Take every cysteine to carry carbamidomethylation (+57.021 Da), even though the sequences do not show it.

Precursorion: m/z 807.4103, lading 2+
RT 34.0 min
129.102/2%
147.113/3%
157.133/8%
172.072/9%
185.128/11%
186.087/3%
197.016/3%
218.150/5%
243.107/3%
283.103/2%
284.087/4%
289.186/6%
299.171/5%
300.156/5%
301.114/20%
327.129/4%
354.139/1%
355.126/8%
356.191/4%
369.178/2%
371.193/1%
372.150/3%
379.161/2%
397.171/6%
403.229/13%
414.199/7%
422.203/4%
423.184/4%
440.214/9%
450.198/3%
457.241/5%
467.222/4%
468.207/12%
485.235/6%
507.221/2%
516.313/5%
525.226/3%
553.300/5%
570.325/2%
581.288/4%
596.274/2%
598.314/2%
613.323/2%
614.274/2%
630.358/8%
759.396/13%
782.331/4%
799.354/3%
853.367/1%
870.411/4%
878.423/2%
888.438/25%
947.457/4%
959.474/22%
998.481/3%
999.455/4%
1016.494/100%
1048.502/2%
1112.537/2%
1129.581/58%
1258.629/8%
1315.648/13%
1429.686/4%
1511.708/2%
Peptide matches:
- LANGELGAEENLNAAK (99%)
Elemental formula: C67H112N20O26 | Mass error: +0.2 ppm | Cleavages seen: 14 of 15 | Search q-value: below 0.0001 | Protein match: Filamentation protein (SMACR_00146, A0A8S8ZG80) | Precursor neutral mass: 1612.806 Da | Order taken from the database: L1-A2
Assigned peaks:
1016.49	y(10)
1129.58	y(11)
888.44	y(8)
959.47	y(9)
301.11	internal-NGE
1315.65	y(13)
759.40	y(7)
403.23	y(4)
468.21	b(5)-NH3
185.13	b(2)
172.07	internal-NG
157.13	a(2)
1258.63	y(12)
630.36	y(6)
414.20	internal-NGEL
485.24	b(5)
289.19	y(3)
218.15	y(2)
516.31	y(5)
300.16	internal-GEL
299.17	b(3)
457.24	a(5)
581.29	b(6)-NH3
356.19	b(4)
1429.69	y(14)
467.22	b(5)-H2O
147.11	y(1)
372.15	internal-ANGE
243.11	internal-ANG
186.09	internal-AN
998.48	y(10)-H2O
570.33	a(6)
129.10	y(1)-H2O
283.10	internal-NGE-H2O
598.31	b(6)
613.32	y(6)-NH3
371.19	internal-ELGA

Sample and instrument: Derived from Sordaria macrospora. Experimental condition: strain: R19027 (wild type); genotype: wild type; genome: PRJNA391581; material: mycelium; time: 7 days; medium: BMM liquid medium; method: trypsin digestion, pH 8. Digestion of the proteins employed trypsin.